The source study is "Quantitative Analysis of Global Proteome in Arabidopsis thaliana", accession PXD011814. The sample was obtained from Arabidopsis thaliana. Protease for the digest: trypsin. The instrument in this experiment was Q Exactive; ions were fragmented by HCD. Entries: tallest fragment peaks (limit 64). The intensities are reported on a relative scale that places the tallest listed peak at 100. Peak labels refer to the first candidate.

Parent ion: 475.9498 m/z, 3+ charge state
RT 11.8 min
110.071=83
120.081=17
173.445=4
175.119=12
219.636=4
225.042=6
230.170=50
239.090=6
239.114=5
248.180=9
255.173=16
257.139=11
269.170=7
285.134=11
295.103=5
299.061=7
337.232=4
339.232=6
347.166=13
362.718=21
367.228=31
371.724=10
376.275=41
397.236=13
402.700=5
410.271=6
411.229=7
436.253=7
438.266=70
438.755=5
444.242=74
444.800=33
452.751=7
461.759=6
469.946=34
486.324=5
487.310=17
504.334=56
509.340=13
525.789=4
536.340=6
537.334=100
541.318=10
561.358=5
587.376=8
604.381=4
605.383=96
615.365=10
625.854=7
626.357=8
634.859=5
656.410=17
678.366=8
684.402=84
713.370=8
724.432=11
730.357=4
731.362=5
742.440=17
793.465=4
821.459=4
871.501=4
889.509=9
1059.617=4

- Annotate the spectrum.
  - y1, 376.275
- y2, 504.334
- y3, 605.383
- y4, 742.440
- y4 2+, 371.724
- y5, 889.509
- y7, 1059.617
- b1, 367.228
- b2, 438.266
- b2 2+, 219.636
- b3, 537.334
- b3 2+, 269.170
- b4, 684.402
- b5, 821.459
- b5 2+, 411.229
- b6 2+, 461.759
- b7 2+, 525.789
- y2-H2O, 486.324
- y2-NH3, 487.310
- y3-H2O, 587.376
- y4-H2O, 724.432
- y4-H2O 2+, 362.718
- y5-H2O, 871.501
- y5-H2O 2+, 436.253
- b6-H2O 2+, 452.751
- a1, 339.232
- a2, 410.271
- a3, 509.340
- a4, 656.410
- a5, 793.465
- parent-H2O 3+, 469.946
- internal-HT, 239.114
- internal-FH-CO, 257.139
- internal-FH, 285.134
- imm(H), 110.071
- imm(F), 120.081
- tag ion, 230.170

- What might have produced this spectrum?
  * (+229.16)-HAVFHTQK(+229.16) (prob. 0.99)

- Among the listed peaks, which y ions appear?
  y1, y2, y3, y4, y5 and y7.

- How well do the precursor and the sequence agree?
  Calculation gives m/z 475.9504, hence an error of -1.3 ppm.